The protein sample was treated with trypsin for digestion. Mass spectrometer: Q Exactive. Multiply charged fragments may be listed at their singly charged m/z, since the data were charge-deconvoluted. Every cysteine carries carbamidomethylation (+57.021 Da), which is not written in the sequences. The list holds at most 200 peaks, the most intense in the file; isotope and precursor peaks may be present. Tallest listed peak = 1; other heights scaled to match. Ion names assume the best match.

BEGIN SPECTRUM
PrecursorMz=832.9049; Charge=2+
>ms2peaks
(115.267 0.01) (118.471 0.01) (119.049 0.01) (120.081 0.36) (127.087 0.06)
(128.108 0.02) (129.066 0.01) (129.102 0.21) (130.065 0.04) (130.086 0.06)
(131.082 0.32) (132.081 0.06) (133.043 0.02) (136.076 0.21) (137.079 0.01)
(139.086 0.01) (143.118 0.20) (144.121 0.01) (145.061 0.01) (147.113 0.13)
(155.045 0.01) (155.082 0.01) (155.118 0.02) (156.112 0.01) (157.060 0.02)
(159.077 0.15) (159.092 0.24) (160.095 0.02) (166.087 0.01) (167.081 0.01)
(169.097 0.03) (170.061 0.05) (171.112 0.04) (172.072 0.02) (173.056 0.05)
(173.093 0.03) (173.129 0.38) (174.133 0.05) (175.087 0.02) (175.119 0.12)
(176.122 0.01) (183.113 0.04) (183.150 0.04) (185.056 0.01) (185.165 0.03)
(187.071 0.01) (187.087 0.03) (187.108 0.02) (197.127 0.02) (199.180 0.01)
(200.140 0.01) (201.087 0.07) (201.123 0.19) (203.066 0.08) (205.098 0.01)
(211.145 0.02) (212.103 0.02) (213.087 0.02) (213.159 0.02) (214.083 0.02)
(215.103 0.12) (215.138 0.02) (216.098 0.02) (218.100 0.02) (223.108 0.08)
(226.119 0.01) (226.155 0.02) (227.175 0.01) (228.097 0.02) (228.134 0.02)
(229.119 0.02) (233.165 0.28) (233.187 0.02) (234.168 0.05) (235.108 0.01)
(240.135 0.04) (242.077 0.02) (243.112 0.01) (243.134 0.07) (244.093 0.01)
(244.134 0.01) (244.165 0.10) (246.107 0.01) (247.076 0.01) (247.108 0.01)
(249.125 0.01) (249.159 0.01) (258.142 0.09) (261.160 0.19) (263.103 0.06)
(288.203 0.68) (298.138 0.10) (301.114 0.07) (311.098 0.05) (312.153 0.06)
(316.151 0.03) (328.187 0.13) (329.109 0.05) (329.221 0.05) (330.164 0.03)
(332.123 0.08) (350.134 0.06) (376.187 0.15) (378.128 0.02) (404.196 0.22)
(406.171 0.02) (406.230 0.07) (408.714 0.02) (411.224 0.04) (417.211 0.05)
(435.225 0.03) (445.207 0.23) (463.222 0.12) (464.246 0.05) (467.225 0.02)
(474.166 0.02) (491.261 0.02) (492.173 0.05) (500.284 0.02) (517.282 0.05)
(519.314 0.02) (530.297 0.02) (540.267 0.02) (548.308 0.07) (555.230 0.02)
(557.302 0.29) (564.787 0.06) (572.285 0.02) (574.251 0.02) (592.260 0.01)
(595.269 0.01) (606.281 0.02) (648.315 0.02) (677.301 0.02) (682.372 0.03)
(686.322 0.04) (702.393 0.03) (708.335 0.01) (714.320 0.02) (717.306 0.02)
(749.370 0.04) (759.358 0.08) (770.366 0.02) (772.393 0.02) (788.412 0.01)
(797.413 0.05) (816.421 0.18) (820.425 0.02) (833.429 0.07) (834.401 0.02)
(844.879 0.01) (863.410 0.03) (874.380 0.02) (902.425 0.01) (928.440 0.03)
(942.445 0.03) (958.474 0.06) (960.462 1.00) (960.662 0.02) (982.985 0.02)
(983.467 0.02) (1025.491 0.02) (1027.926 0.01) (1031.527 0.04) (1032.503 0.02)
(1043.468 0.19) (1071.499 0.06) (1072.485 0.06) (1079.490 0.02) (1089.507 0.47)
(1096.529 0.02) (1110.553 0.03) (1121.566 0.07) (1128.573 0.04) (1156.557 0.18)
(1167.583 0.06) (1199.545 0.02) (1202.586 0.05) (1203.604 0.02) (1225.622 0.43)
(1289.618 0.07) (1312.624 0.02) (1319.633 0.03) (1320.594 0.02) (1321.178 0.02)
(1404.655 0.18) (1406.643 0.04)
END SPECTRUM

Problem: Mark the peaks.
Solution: 147.113 y1 +K, 244.165 y2 +P, 404.196 y3 +C, 517.282 y4 +L, 648.315 y5 +M, 749.370 y6 +T, 863.410 y7 +N, 960.462 y8 +P, 1089.507 y9 +E, 1202.586 y10 +I, 1289.618 y11 +S, 1404.655 y12 +D, 261.160 b2 +LF, 376.187 b3 +D, 463.222 b4 +S, 129.102 y1-H2O, 130.086 y1-NH3, 226.155 y2-H2O, 942.445 y8-H2O, 1071.499 y9-H2O, 1072.485 y9-NH3, 445.207 b4-H2O, 233.165 a2, 435.225 a4, 298.138 int. DSI-H2O, 312.153 int. SIE-H2O, 316.151 int. DSI, 330.164 int. SIE, 332.123 int. FDS-H2O, 350.134 int. FDS, 717.306 int. PNTMLC, 120.081 immonium F, 133.043 immonium C(cam), 234.168 a2 isotope

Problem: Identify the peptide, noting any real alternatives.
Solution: LFDSIEPNTMLCPK (0.99)

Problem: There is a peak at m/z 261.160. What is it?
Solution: At m/z 261.160 the ion is b2, which denotes the first 2 residues (LF), charge 1+.